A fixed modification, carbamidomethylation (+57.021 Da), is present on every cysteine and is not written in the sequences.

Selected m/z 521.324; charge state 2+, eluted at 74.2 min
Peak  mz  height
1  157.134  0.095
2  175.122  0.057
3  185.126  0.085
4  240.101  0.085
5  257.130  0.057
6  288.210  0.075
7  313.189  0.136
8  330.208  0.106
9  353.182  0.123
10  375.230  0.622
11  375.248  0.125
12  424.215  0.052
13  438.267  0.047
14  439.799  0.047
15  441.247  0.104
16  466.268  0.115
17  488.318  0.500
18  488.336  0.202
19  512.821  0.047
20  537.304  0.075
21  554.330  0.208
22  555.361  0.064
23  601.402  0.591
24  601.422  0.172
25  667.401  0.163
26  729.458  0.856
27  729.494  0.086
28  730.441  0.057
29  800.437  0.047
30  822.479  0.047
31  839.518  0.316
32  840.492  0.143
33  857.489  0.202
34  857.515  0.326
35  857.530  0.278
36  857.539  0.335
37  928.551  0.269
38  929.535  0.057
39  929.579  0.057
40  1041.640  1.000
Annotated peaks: 1041.640 parent; 729.458 y6; 375.230 y3; 601.402 y5; 488.318 y4; 857.515 y7; 839.518 y7-H2O; 928.551 y8; 554.330 b5; 667.401 b6; 840.492 y7-NH3; 313.189 b3; 441.247 b4; 157.134 a2; 185.126 b2; 537.304 b5-NH3; 175.122 y1; 424.215 b4-NH3; 512.821 parent-NH3++
Sequence: LAQQLISLR
How sure: 99%
PTMs: none
Formula: C46H84N14O13
Calculated mass: 1040.6342 Da
Share of listed intensity explained: 70%
Cleavages seen: 7 of 8
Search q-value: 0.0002
Protein: Charged multivesicular body protein 2b (D915_005384, A0A4E0S0J0)
Neutral mass: 1040.633 Da

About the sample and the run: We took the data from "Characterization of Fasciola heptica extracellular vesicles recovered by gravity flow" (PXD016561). The specimen is from Fasciola hepatica. Sample conditions: material: extracellular vesicles from excretory-secretory products; time: adult stage, 5 h culture; extract: gravity flow dialysis isolation. The protease here was trypsin.